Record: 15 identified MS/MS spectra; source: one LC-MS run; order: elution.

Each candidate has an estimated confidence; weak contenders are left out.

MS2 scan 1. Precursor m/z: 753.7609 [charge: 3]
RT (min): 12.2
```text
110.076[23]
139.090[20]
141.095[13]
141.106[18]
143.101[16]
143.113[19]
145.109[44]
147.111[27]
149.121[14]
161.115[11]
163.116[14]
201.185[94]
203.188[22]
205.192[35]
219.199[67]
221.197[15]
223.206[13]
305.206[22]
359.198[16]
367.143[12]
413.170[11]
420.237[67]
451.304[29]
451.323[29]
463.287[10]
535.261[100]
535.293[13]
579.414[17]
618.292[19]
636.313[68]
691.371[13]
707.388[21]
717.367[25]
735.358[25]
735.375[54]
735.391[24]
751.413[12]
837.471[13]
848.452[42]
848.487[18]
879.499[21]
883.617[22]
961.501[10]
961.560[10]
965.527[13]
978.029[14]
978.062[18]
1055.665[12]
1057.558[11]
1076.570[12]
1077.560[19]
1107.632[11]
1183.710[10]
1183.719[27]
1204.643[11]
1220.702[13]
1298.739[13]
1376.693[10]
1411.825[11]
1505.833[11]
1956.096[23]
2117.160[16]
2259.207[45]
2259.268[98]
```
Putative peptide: [iTRAQ8plex]-DDTVILDGAGDK[iTRAQ8plex]K[iTRAQ8plex], probability 0.99
Mods: an iTRAQ 8-plex tag on the N-terminus, an iTRAQ 8-plex tag on K12 and an iTRAQ 8-plex tag on K13 | Precursor error: -12.3 ppm | Precursor neutral mass: 2258.261 Da | Stretches of unproven order: G8-A9, G10-D11
Peak assignments: 451.323 y1, 883.617 y2, 1055.665 y4, 1183.719 y6, 1298.739 y7, 1411.825 y8, 420.237 b1, 535.261 b2, 636.313 b3, 735.375 b4, 848.452 b5, 961.560 b6, 1076.570 b7, 1204.643 b9, 1376.693 b11, 618.292 b3-H2O, 717.367 b4-H2O, 707.388 a4

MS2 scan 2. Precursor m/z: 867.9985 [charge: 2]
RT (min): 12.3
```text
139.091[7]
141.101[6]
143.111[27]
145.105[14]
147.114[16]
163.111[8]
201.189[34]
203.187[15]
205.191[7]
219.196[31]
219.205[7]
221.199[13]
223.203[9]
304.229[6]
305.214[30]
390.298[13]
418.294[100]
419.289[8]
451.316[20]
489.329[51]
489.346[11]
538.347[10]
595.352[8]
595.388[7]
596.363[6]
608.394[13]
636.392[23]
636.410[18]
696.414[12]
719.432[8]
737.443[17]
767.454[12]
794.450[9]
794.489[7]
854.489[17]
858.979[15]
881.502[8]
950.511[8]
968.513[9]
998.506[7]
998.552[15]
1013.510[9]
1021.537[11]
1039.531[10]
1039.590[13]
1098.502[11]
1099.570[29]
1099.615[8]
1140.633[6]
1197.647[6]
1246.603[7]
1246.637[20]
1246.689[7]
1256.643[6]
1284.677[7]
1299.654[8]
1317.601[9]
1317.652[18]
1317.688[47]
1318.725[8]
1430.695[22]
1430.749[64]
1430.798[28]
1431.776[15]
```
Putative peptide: [iTRAQ8plex]-IAFTGSSATGSK[iTRAQ8plex], probability 0.99
Mods: an iTRAQ 8-plex tag on the N-terminus and an iTRAQ 8-plex tag on K12 | Precursor error: +3.0 ppm | Precursor neutral mass: 1733.982 Da | Stretches of unproven order: G5-S6
Peak assignments: 451.316 y1, 538.347 y2, 696.414 y4, 767.454 y5, 854.489 y6, 998.552 y8, 1099.570 y9, 1246.637 y10, 1317.688 y11, 418.294 b1, 489.329 b2, 636.410 b3, 737.443 b4, 881.502 b6, 1039.590 b8, 1140.633 b9, 1197.647 b10, 1284.677 b11, 719.432 b4-H2O, 950.511 b7-H2O, 390.298 a1, 858.979 precursor-H2O++, 305.214 intact tag

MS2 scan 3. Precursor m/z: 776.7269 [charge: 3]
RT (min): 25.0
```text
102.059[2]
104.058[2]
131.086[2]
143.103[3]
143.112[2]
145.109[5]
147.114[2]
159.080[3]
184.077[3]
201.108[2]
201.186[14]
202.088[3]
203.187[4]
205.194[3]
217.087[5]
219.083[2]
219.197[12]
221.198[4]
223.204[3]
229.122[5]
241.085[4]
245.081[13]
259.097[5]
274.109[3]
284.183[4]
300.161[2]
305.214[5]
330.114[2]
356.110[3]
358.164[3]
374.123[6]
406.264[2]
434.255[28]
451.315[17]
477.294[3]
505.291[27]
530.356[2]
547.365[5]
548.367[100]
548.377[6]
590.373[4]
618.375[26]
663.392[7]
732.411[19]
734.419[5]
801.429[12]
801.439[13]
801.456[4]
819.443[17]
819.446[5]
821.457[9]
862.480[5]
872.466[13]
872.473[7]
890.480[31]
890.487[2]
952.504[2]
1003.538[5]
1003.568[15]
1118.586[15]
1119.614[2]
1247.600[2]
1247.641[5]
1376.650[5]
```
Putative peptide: [iTRAQ8plex]-EALNSALDEEMSADPK[iTRAQ8plex], probability 0.99
Mods: an iTRAQ 8-plex tag on the N-terminus and an iTRAQ 8-plex tag on K16 | Precursor error: -8.0 ppm | Precursor neutral mass: 2327.159 Da | Stretches of unproven order: none
Peak assignments: 451.315 y1, 548.367 y2, 663.392 y3, 734.419 y4, 821.457 y5, 952.504 y6, 434.255 b1, 505.291 b2, 618.375 b3, 732.411 b4, 819.446 b5, 890.487 b6, 1003.568 b7, 1118.586 b8, 1247.641 b9, 1376.650 b10, 530.356 y2-H2O, 801.439 b5-H2O, 872.473 b6-H2O, 406.264 a1, 477.294 a2, 590.373 a3

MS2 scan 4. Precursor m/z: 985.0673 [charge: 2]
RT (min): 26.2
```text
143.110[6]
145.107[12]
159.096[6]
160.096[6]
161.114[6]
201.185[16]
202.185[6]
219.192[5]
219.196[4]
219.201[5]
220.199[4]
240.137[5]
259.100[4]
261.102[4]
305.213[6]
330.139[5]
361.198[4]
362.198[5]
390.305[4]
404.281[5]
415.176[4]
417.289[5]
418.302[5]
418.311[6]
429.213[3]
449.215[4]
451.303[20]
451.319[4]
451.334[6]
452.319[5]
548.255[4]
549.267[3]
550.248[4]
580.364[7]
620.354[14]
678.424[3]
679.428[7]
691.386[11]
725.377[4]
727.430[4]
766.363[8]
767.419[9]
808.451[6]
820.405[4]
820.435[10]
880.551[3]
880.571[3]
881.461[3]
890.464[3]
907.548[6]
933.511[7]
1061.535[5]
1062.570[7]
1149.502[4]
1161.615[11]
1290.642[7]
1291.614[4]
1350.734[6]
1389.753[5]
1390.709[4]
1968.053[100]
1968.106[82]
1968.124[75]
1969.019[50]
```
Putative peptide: [iTRAQ8plex]-ISDAELEVEVEK[iTRAQ8plex], probability 0.90
Mods: an iTRAQ 8-plex tag on the N-terminus and an iTRAQ 8-plex tag on K12 | Precursor error: +16.4 ppm | Precursor neutral mass: 1968.120 Da | Stretches of unproven order: S2-D3
Peak assignments: 451.319 y1, 580.364 y2, 679.428 y3, 907.548 y5, 418.302 b1, 620.354 b3, 691.386 b4, 820.435 b5, 933.511 b6, 1062.570 b7, 1161.615 b8, 1389.753 b10, 390.305 a1, 305.213 intact tag

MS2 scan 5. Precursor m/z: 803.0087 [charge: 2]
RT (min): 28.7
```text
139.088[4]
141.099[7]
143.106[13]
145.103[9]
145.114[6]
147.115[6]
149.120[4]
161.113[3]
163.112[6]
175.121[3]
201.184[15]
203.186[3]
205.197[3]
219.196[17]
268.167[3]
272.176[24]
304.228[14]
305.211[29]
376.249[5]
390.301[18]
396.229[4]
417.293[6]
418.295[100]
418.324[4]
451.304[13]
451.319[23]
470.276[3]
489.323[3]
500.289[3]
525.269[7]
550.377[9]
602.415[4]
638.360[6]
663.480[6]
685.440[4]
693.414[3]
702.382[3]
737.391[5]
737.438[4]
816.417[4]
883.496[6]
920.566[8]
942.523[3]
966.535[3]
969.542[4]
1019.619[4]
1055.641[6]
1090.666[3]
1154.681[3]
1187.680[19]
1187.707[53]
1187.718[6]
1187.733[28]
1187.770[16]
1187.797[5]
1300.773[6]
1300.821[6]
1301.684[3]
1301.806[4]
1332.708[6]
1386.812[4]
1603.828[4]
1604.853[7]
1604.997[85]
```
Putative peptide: [iTRAQ8plex]-IPAVQELVK[iTRAQ8plex], probability 0.99
Mods: an iTRAQ 8-plex tag on the N-terminus and an iTRAQ 8-plex tag on K9 | Precursor error: -5.9 ppm | Precursor neutral mass: 1604.003 Da | Stretches of unproven order: A3-V4, Q5-E6
Peak assignments: 451.319 y1, 550.377 y2, 663.480 y3, 920.566 y5, 1090.666 y7, 1187.733 y8, 418.295 b1, 1055.641 b7, 390.301 a1, 268.167 int PAV, 525.269 int PAVQE, 305.211 intact tag

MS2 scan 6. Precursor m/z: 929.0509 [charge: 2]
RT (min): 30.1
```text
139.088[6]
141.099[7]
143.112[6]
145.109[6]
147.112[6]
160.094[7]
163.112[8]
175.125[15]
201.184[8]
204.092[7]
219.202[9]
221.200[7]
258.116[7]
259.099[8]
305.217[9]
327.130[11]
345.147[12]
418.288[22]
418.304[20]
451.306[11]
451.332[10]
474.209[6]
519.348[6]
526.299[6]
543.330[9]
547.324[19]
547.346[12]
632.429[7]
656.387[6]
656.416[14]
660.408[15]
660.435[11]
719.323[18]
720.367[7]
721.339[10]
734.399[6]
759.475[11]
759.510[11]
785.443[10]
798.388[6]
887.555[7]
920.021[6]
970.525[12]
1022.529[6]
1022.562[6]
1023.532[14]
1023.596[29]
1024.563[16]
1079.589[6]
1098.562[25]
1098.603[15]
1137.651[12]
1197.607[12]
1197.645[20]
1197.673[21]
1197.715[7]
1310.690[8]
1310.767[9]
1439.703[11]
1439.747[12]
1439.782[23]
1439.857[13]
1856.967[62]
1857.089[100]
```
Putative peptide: [iTRAQ8plex]-IEIVGANAELPVTAR, probability 0.99
Mods: an iTRAQ 8-plex tag on the N-terminus | Precursor error: +10.7 ppm | Protein: RRM domain-containing protein (Ahy_A03g011316, A0A445DQD6) | Precursor neutral mass: 1856.087 Da | Stretches of unproven order: G5-A6, N7-A8, P11-R15
Peak assignments: 543.330 y5, 656.416 y6, 785.443 y7, 970.525 y9, 1098.603 y11, 1197.645 y12, 1310.767 y13, 1439.782 y14, 418.304 b1, 547.346 b2, 660.435 b3, 759.510 b4, 887.555 b6, 526.299 y5-NH3, 1024.563 y10-NH3, 519.348 a2, 632.429 a3, 920.021 precursor-H2O++, 1857.089 precursor, 305.217 intact tag

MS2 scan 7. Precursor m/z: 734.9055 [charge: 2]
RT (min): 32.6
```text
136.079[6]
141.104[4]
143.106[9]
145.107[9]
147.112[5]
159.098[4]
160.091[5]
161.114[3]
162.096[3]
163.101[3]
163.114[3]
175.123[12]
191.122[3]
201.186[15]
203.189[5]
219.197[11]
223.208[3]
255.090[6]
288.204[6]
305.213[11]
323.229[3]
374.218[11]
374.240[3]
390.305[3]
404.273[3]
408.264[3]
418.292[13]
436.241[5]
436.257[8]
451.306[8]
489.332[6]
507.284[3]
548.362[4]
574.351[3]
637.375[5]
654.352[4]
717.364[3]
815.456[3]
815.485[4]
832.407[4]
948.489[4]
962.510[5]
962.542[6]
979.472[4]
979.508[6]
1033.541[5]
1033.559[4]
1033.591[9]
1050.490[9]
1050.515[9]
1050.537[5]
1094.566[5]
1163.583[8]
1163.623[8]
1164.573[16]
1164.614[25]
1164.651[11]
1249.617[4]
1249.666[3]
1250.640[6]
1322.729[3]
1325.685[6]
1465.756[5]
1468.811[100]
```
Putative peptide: [iTRAQ8plex]-MAFLQANITR, probability 0.85
Mods: an iTRAQ 8-plex tag on the N-terminus | Precursor error: -14.3 ppm | Precursor neutral mass: 1467.796 Da | Stretches of unproven order: L4-R10
Peak assignments: 815.485 y7, 962.542 y8, 1033.591 y9, 436.257 b1, 507.284 b2, 654.352 b3, 408.264 a1, 305.213 intact tag

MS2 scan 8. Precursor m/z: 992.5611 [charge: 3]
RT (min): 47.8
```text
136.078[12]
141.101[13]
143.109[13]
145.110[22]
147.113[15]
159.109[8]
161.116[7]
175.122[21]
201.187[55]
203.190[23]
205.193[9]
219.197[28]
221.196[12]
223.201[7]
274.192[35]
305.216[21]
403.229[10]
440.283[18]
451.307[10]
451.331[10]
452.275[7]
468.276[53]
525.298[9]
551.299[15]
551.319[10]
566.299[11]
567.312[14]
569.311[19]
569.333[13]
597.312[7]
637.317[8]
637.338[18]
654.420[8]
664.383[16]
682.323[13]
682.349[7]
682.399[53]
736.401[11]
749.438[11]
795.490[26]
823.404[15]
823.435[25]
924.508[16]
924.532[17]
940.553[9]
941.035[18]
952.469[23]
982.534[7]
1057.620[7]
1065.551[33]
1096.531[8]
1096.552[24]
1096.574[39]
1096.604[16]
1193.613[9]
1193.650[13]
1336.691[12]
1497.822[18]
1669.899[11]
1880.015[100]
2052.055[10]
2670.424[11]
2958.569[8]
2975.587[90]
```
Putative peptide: [iTRAQ8plex]-YTLIEGDPLGDK[iTRAQ8plex]LESVAYEVR, probability 0.99
Mods: an iTRAQ 8-plex tag on the N-terminus and an iTRAQ 8-plex tag on K12 | Precursor error: +16.9 ppm | Precursor neutral mass: 2974.661 Da | Stretches of unproven order: G6-D7, G10-D11
Peak assignments: 175.122 y1, 274.192 y2, 403.229 y3, 566.299 y4, 637.338 y5, 736.401 y6, 823.435 y7, 952.469 y8, 1065.551 y9, 749.438 y10++, 1669.899 y12, 1880.015 y14, 2052.055 y16, 468.276 b1, 569.333 b2, 682.399 b3, 795.490 b4, 924.532 b5, 1096.574 b7, 1193.650 b8, 551.319 b2-H2O, 440.283 a1, 654.420 a3, 136.078 imm Y

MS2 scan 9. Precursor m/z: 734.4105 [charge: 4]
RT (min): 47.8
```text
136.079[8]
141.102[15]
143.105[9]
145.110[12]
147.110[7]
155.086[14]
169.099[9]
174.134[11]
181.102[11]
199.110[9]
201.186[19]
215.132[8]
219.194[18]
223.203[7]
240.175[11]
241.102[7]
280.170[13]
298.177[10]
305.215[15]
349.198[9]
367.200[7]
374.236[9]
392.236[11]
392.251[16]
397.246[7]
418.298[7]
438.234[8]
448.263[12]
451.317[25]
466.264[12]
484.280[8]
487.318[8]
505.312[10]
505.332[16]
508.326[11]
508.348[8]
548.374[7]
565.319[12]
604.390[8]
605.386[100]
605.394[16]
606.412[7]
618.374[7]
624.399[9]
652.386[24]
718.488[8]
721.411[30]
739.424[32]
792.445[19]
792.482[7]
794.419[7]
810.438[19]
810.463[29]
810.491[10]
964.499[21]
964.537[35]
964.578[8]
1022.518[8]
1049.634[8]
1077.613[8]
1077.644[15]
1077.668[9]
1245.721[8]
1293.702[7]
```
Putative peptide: [iTRAQ8plex]-SLFSAPGIPAPTVVSAASQMLPGK[iTRAQ8plex], probability 0.99
Mods: an iTRAQ 8-plex tag on the N-terminus and an iTRAQ 8-plex tag on K24 | Precursor error: -13.0 ppm | Precursor neutral mass: 2933.613 Da | Stretches of unproven order: P6-G7, P9-A10, P11-V14, S15-M20
Peak assignments: 451.317 y1, 508.348 y2, 605.394 y3, 718.488 y4, 1293.702 y10, 392.251 b1, 505.332 b2, 652.386 b3, 739.424 b4, 810.463 b5, 964.537 b7, 1077.613 b8, 1245.721 b10, 487.318 b2-H2O, 721.411 b4-H2O, 792.445 b5-H2O, 624.399 a3, 1049.634 a8, 298.177 int PTV, 367.200 int PAPT, 397.246 int PTVV, 466.264 int PAPTV, 484.280 int PTVVS, 305.215 intact tag

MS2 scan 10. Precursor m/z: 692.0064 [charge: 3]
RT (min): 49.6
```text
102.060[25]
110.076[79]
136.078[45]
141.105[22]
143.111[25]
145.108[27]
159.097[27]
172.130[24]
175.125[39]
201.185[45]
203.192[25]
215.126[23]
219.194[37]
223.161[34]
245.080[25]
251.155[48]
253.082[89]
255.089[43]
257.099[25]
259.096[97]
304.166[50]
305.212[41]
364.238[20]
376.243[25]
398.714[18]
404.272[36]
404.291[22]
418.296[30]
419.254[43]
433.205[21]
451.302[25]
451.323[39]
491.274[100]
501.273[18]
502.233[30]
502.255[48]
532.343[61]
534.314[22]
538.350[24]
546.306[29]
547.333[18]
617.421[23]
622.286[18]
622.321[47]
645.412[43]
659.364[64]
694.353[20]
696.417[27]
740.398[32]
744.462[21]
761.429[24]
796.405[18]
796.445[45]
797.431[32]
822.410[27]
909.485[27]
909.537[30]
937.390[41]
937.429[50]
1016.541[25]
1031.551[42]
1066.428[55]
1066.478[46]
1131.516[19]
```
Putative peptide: [iTRAQ8plex]-ADMAEDEVLHLIEER, probability 0.99
Mods: an iTRAQ 8-plex tag on the N-terminus | Precursor error: -18.4 ppm | Protein: cysteine--tRNA ligase (Ahy_B09g099866, A0A444XV50) | Precursor neutral mass: 2072.997 Da | Stretches of unproven order: A4-E5, E14-R15
Peak assignments: 304.166 y2, 433.205 y3, 659.364 y5, 796.445 y6, 398.714 y6++, 909.537 y7, 376.243 b1, 491.274 b2, 622.321 b3, 822.410 b5, 937.429 b6, 1066.478 b7, 364.238 int LHL, 305.212 intact tag

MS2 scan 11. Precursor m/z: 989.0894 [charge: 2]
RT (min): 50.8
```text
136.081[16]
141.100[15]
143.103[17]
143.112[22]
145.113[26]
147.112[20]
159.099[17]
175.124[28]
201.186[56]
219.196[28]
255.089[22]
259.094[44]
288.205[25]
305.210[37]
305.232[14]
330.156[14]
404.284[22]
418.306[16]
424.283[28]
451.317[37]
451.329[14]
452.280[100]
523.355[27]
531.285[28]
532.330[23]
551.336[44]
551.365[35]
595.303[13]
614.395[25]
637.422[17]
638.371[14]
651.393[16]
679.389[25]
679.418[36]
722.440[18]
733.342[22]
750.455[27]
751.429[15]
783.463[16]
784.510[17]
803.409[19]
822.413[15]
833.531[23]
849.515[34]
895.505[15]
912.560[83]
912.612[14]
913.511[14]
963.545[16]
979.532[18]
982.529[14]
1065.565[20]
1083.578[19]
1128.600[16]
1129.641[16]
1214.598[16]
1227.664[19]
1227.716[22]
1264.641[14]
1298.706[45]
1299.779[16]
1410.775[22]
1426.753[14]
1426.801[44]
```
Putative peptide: [iTRAQ8plex]-FVQAVTDQAVGVGLIR, probability 0.99
Mods: an iTRAQ 8-plex tag on the N-terminus | Precursor error: +14.2 ppm | Precursor neutral mass: 1976.164 Da | Stretches of unproven order: T6-D7, A9-V10, G11-L14, I15-R16
Peak assignments: 288.205 y2, 614.395 y6, 784.510 y8, 912.560 y9, 1227.716 y12, 1426.801 y14, 452.280 b1, 679.418 b3, 750.455 b4, 849.515 b5, 424.283 a1, 523.355 a2

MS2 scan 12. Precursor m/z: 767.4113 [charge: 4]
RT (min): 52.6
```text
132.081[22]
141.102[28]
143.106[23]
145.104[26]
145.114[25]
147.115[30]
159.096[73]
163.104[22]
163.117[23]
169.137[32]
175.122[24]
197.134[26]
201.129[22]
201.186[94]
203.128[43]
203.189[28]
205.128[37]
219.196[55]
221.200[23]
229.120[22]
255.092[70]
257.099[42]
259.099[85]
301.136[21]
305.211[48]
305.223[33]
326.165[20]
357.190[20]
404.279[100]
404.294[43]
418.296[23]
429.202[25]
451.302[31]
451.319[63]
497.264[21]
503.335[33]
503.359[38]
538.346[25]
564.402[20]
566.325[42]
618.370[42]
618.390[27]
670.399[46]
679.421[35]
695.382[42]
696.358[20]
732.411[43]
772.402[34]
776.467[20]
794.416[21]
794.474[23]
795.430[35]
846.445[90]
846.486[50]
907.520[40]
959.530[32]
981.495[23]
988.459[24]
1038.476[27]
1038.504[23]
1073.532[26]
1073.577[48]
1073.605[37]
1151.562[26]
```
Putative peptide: [iTRAQ8plex]-VVDNNLNPVWNQTFDVIVEDK[iTRAQ8plex], probability 0.90
Mods: an iTRAQ 8-plex tag on the N-terminus and an iTRAQ 8-plex tag on K21 | Precursor error: -4.0 ppm | Precursor neutral mass: 3065.616 Da | Stretches of unproven order: V2-D3, P8-V16, I17-V18, E19-D20
Peak assignments: 451.319 y1, 695.382 y3, 907.520 y5, 404.279 b1, 618.370 b3, 732.411 b4, 846.445 b5, 959.530 b6, 1073.577 b7, 305.211 intact tag

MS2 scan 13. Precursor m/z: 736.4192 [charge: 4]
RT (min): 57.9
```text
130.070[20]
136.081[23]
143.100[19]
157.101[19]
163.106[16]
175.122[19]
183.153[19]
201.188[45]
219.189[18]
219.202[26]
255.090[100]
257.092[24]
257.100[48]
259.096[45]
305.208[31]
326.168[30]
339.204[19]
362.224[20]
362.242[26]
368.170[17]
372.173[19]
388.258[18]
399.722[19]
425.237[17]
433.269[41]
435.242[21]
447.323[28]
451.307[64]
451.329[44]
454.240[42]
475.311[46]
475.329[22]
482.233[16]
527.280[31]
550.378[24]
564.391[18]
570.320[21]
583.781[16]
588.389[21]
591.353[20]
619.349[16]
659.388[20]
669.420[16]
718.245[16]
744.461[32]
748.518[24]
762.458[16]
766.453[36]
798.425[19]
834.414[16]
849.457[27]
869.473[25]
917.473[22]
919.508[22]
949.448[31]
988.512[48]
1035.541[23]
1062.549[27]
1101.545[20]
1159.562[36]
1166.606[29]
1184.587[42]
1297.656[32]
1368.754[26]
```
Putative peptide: [iTRAQ8plex]-QHVEAPSMLAIFPLQDLLALK[iTRAQ8plex], probability 0.90
Mods: an iTRAQ 8-plex tag on the N-terminus and an iTRAQ 8-plex tag on K21 | Precursor error: -15.2 ppm | Precursor neutral mass: 2941.648 Da | Stretches of unproven order: V3-E4, P6-S7, L9-L17, L18-A19, L20-K21
Peak assignments: 564.391 y2, 748.518 y4, 433.269 b1, 570.320 b2, 798.425 b4, 399.722 b4++, 869.473 b5, 435.242 b5++, 527.280 b7++, 1184.587 b8, 1035.541 b7-H2O, 305.208 intact tag

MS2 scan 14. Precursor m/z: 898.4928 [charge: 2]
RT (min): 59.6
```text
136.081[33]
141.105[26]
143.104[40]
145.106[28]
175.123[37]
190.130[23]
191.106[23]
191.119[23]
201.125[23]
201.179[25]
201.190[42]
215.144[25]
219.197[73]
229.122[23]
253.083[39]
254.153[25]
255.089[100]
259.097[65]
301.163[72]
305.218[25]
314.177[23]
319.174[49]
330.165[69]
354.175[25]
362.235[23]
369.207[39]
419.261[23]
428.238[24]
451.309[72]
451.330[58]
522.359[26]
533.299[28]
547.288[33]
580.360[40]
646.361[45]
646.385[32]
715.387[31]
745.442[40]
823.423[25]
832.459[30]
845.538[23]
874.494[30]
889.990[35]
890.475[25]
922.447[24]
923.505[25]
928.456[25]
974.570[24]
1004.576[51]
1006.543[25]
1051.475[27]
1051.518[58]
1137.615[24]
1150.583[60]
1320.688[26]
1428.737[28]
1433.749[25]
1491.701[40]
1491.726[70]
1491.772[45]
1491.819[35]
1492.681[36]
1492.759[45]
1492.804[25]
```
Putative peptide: [iTRAQ8plex]-GGNLVEVFAELMGR, probability 0.99
Mods: an iTRAQ 8-plex tag on the N-terminus | Precursor error: +5.9 ppm | Protein: Pyruvate dehydrogenase E1 component subunit alpha (Ahy_A03g011010, A0A444ZV61) | Precursor neutral mass: 1794.971 Da | Stretches of unproven order: F8-E10, L11-R14
Peak assignments: 823.423 y7, 1051.518 y9, 1150.583 y10, 362.235 b1, 419.261 b2, 533.299 b3, 646.385 b4, 745.442 b5, 874.494 b6, 1320.688 b10, 889.990 precursor-NH3++

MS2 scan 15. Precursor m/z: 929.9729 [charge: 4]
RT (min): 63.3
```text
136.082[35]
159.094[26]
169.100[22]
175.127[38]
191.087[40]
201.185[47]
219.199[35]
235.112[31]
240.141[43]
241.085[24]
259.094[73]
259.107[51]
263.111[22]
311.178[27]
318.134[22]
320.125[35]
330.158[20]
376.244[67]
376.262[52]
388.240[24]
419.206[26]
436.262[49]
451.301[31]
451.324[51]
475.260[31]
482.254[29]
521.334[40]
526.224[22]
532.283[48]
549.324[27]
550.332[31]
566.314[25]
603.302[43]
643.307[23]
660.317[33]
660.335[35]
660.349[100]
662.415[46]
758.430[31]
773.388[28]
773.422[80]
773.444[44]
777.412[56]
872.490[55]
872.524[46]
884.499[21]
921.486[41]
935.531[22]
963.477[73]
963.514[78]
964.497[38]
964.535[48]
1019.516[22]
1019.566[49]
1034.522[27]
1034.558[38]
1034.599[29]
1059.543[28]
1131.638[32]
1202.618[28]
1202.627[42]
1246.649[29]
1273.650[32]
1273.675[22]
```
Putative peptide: [iTRAQ8plex]-MLIDGEPAAALEEEATDFDFDLFVIGAGSGGVR, probability 0.90
Mods: an iTRAQ 8-plex tag on the N-terminus | Precursor error: +10.5 ppm | Precursor neutral mass: 3715.862 Da | Stretches of unproven order: M1-I3, D4-E6, P7-A9, L11-L22, G26-A27, S29-R33
Peak assignments: 475.260 y5, 532.283 y6, 660.349 y8, 773.422 y9, 872.490 y10, 1019.566 y11, 662.415 b3, 963.514 b6, 1202.627 b9, 1273.675 b10, 643.307 y8-NH3, 963.477 y19-H2O++, 521.334 a2

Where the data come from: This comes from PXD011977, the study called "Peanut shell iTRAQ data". This sample is of Arachis hypogaea origin. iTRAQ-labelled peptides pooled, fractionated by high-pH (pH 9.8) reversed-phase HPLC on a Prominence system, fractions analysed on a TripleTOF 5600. Recorded for this sample: run type: fraction series; material: shell; extract: high-pH reversed-phase peptide fraction; itraq channels: mixed treatment conditions. Protein cleavage by trypsin. Instrument = TripleTOF 5600.